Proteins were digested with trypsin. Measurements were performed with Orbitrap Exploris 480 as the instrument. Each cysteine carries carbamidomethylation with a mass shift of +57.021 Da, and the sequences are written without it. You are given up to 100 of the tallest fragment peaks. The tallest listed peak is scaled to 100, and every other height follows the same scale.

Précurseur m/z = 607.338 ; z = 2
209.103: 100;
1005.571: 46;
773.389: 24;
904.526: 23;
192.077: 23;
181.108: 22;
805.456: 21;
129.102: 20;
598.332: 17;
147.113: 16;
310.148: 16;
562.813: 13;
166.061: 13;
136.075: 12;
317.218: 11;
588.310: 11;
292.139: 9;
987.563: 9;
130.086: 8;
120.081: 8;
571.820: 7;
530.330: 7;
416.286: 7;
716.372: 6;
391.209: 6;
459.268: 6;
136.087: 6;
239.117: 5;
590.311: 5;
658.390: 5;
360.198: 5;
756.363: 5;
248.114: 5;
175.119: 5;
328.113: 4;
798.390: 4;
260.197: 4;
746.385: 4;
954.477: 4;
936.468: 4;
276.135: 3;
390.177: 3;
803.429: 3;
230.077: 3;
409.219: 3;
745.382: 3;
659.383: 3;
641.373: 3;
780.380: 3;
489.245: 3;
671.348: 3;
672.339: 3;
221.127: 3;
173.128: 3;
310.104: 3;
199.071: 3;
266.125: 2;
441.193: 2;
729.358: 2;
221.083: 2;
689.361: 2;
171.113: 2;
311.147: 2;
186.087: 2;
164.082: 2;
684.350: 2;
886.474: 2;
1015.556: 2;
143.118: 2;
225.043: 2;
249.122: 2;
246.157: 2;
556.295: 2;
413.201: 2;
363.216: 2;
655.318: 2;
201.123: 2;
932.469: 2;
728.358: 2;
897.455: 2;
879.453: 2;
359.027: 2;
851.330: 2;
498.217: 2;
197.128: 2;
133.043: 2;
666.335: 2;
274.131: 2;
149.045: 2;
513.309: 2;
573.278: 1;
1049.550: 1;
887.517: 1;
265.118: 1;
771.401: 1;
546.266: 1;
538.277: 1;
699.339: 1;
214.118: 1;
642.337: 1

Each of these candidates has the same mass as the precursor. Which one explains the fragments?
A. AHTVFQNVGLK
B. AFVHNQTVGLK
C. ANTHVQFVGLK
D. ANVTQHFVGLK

AHTVFQNVGLK (A).

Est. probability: 99%
Matched peaks:
120.081: F immonium
129.102: y1-H2O
130.086: y1-NH3
143.118: GL-CO internal
147.113: y1
171.113: GL internal
173.128: TV-CO internal
181.108: a2
201.123: TV internal
209.103: b2
214.118: NV internal
260.197: y2
276.135: FQ internal
292.139: b3-H2O
310.148: b3
317.218: y3
390.177: FQN internal
391.209: b4-H2O
409.219: b4
416.286: y4
489.245: VFQN internal
530.330: y5
538.277: b5-H2O
562.813: y10-H2O^2
571.820: y10^2
598.332: precursor-H2O^2
658.390: y6
666.335: b6-H2O
684.350: b6
780.380: b7-H2O
798.390: b7
805.456: y7
879.453: b8-H2O
897.455: b8
904.526: y8
936.468: b9-H2O
954.477: b9
987.563: y9-H2O
1005.571: y9
1049.550: b10-H2O